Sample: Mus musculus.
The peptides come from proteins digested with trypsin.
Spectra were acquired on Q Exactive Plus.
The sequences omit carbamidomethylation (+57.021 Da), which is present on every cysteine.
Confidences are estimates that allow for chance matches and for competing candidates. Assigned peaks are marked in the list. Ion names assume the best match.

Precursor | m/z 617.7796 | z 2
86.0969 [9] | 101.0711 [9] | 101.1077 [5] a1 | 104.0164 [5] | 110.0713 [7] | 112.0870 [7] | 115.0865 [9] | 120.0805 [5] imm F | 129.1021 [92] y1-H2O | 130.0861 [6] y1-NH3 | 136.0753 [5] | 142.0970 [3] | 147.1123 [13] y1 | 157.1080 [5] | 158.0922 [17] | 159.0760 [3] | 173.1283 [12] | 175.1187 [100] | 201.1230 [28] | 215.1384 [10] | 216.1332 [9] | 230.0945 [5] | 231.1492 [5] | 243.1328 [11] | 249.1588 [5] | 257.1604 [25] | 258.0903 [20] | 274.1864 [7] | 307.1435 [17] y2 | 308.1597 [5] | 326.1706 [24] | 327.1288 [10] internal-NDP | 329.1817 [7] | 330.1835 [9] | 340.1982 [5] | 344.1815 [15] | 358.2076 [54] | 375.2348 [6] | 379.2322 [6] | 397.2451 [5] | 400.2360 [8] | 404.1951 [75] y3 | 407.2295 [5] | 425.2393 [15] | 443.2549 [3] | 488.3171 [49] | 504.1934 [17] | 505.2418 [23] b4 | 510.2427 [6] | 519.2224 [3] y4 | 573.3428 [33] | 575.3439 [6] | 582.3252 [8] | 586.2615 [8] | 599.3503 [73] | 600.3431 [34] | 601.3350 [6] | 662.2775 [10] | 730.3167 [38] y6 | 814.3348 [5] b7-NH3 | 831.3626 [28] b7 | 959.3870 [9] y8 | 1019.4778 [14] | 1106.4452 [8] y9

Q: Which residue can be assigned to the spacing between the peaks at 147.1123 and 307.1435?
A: Here the gap is 160.0312, a match for cysteine (C) with carbamidomethylation with its residue mass of 160.0306.

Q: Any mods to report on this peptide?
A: No, nothing to report.

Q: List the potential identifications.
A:
* KFNDPNDPCK [very strong, 99%]

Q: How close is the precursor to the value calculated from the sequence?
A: Error in ppm: -0.1 (calculated m/z 617.7797).

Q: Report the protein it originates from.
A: ATP-dependent RNA helicase SUPV3L1, mitochondrial (Supv3l1, Q80YD1), residues 410 to 419.

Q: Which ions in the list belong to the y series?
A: y1, y2, y3, y4, y6, y8 and y9.